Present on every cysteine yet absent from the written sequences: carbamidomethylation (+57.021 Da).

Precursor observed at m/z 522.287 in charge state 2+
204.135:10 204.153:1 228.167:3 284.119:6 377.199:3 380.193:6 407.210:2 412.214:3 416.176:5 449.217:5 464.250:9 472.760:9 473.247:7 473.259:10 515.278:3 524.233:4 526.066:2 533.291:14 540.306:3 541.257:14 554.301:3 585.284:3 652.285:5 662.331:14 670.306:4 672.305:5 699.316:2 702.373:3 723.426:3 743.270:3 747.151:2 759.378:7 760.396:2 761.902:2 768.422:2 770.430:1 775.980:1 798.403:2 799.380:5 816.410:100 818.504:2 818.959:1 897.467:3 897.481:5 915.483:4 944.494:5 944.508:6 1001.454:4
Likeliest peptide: VKGPEKEEK [0.99]
Elemental formula: C45H78N12O16
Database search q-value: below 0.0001
Protein match: Nicotinamide N-methyltransferase (NNMT, P40261)
Identified fragments: 533.291 y4+, 662.331 y5+, 759.378 y6+, 380.193 y6++, 816.410 y7+, 944.508 y8+, 472.760 y8++, 228.167 b2+, 768.422 b7+, 897.467 b8+, 515.278 y4-H2O+, 798.403 y7-H2O+, 799.380 y7-NH3+, 464.250 y8-NH3++, 473.259 y8++ 13C

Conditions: Taxon: Homo sapiens. Experimental condition: material: esophagogastric junction tissue. Digestion: trypsin. Data acquired on autoflex.